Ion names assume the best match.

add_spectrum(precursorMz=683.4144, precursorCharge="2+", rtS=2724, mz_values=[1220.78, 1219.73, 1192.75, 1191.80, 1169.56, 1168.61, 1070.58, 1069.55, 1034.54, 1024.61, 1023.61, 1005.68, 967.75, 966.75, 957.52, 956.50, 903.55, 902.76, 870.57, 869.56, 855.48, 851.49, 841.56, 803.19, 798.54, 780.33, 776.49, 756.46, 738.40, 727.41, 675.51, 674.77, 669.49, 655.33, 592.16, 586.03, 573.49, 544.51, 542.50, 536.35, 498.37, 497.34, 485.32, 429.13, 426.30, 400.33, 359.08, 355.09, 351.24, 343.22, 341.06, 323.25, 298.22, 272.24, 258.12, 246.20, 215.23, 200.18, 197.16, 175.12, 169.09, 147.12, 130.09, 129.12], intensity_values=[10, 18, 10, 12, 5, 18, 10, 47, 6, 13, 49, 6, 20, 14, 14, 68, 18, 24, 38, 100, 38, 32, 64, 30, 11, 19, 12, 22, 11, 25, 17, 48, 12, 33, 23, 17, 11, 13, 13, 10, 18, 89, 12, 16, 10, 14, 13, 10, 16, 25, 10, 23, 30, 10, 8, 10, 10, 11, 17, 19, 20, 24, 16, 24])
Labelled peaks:
  147.12 y1
  246.20 y2
  343.22 y3
  497.34 y5
  258.12 b2
  485.32 b5
  669.49 b7
  756.46 b8
  869.56 b9
  1023.61 b11
  1219.73 b13
  1034.54 y11-NH3
  298.22 b3-NH3
  738.40 b8-H2O
  851.49 b9-H2O
  1005.68 b11-H2O
  129.12 a1 or y1-H2O
  400.33 y4 or a4
  674.77 precursor-H2O(2+)
  498.37 y5 M+1
  870.57 b9 M+1
  1024.61 b11 M+1
  1220.78 b13 M+1
Best match: RTGLGLASLPGPVK (confident)
Modifications: none | Precursor error: +0.2 ppm | Share of listed intensity explained: 44% | Bonds covered: 8 of 13 | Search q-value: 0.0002 | Observed mass: 1364.814 Da | Residues the ladder does not order: R1-T2, G3-G5, L6-A7, P10-G11

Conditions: Species of origin: Homo sapiens. Sample details: strain: HEK293T; material: cells; extract: GFP-Trap immunoprecipitate, on-bead tryptic digest. The digest was prepared with trypsin. Tandem mass spectra were obtained on Orbitrap Fusion by means of HCD fragmentation. The fragment scans are low resolution (about ±0.5 m/z).